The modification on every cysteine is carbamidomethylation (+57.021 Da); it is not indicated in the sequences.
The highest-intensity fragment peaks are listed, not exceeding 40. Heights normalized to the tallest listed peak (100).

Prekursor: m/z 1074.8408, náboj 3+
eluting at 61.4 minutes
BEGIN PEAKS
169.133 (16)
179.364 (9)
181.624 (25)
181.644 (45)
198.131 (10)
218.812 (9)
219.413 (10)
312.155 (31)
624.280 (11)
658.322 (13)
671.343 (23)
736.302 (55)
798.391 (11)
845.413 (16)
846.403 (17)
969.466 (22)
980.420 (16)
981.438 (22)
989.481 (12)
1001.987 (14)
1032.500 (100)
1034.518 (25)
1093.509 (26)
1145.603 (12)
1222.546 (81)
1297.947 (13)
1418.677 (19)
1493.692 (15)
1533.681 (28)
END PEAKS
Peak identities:
ion	m/z
y5	671.343
y8	1032.500
y9	1145.603
y12	1493.692
y14++	845.413
b6	736.302
b8	980.420
b9	1093.509
b10	1222.546
b12	1418.677
b13	1533.681
internal-PVD	312.155
internal-PVSM(ox)NL	658.322
Top hit: HASYNYPFLEPVDPVSM(ox)NLPTYFDYVK (fairly confident, 90%)
Calculated monoisotopic mass: 3221.5056 Da | Precursor mass error: -1.6 ppm | Intensity explained: 62% | Bond coverage: 10 of 26 | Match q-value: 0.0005 | Source protein: Bromodomain-containing factor 1 (BDF1, P35817) | Position in protein: 333-359 | Protein's organism: Saccharomyces cerevisiae | Measured neutral mass: 3221.501 Da | Order not shown by the fragments: H1-Y6, P7-F8, P11-V12, P14-V15, S16-N18, P20-Y22, F23-K27

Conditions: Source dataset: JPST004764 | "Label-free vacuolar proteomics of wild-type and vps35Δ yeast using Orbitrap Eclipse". Organism(s): Saccharomyces cerevisiae. Digested with trypsin. MS/MS on Orbitrap Eclipse, fragmentation by HCD.